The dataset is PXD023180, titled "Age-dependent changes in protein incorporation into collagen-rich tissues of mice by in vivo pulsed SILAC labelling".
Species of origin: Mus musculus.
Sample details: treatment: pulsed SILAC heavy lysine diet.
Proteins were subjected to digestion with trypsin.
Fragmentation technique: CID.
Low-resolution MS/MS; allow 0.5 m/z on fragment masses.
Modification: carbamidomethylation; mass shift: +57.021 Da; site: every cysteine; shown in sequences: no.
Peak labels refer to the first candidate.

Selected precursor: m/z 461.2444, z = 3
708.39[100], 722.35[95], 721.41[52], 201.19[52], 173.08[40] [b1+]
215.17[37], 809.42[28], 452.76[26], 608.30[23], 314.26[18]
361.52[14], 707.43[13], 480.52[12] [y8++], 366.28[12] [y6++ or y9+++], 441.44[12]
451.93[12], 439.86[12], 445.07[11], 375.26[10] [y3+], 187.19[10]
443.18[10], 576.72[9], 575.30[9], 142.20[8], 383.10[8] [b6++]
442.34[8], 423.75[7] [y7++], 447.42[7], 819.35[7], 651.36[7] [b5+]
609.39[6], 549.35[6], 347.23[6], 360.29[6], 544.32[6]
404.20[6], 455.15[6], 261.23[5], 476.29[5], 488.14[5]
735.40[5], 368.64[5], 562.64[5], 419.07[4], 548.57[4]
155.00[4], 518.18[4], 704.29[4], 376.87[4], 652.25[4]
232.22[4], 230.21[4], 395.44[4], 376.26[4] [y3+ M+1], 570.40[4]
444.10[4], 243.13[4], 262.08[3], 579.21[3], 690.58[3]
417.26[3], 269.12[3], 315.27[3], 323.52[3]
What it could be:
- (+43.01)-ELHLDNNKLSR: 30%
Precursor neutral mass: 1380.711 Da